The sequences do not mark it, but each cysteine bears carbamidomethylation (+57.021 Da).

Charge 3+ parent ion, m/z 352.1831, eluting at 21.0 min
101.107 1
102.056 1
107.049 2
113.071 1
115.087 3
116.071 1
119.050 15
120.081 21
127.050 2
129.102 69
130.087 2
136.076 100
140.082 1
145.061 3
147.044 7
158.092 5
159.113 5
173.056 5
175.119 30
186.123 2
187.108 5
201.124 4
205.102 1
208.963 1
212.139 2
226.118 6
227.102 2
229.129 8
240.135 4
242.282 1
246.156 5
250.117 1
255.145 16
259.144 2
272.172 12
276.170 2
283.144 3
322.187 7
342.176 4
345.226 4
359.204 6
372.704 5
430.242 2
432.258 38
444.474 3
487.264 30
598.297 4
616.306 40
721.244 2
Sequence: YFKEGASPR
Match probability: 99%
Mods: none; Monoisotopic mass: 1053.5243 Da; Mass error: +3.0 ppm; Explained intensity: 57%; Cleavages seen: 7 of 8; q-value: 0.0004; Order not fixed by the main ion series: Y1-F2
Assignments:
101.107 1 K immonium
102.056 1 E immonium
107.049 2 ?
113.071 1 ?
115.087 3 ?
116.071 1 ?
119.050 15 ?
120.081 21 F immonium
127.050 2 ?
129.102 69 ?
130.087 2 ?
136.076 100 Y immonium
140.082 1 ?
145.061 3 ?
147.044 7 ?
158.092 5 y1-NH3
159.113 5 ?
173.056 5 ?
175.119 30 y1
186.123 2 ?
187.108 5 ?
201.124 4 ?
205.102 1 ?
208.963 1 ?
212.139 2 ?
226.118 6 ?
227.102 2 ?
229.129 8 ?
240.135 4 ?
242.282 1 ?
246.156 5 ?
250.117 1 ?
255.145 16 y2-NH3
259.144 2 ?
272.172 12 y2
276.170 2 internal FK
283.144 3 a2
322.187 7 ?
342.176 4 y3-NH3
345.226 4 ?
359.204 6 y3
372.704 5 y7++
430.242 2 y4
432.258 38 ?
444.474 3 ?
487.264 30 y5
598.297 4 y6-H2O
616.306 40 y6
721.244 2 ?

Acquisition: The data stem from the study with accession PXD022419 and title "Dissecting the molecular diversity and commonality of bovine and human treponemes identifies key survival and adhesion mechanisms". Sample details: material: cell pellet. Protease: trypsin. Acquired on Q Exactive.